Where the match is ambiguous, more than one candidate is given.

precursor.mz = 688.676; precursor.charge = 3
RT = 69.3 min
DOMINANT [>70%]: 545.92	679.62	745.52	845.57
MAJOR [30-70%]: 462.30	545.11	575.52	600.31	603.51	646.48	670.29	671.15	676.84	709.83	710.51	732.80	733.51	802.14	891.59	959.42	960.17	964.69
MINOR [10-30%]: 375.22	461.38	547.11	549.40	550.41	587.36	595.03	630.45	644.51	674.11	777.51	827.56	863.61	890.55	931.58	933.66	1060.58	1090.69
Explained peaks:
375.22: y3 +DIK
462.30: y4 +S
575.52: y5 +I
646.48: y6 +A
777.51: y7 +M
891.59: y8 +N
732.80: y13++
600.31: b6
931.58: b9 +SED
1060.58: b10 +E
587.36: b11++ +L
644.51: b12++ +N
709.83: b13++ +M
745.52: b14++ +A
802.14: b15++ +I
845.57: b16++ +S
959.42: b18++ +DI
Candidates, best first:
1) IASTNISEDELNMAISDIK, 99%
Mods: none
Elemental formula: C86H146N22O34S
Monoisotopic mass: 2063.0093 Da
Share of listed intensity explained: 50%
Backbone bonds with an ion: 10 of 18
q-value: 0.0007
Measured neutral mass: 2063.006 Da

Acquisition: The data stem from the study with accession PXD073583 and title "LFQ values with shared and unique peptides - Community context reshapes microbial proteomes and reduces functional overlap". Sample conditions: medium: YCFA medium. The digestion used trypsin. For these spectra the fragmentation method was CID. MS2 resolution: low (0.5 m/z tolerance).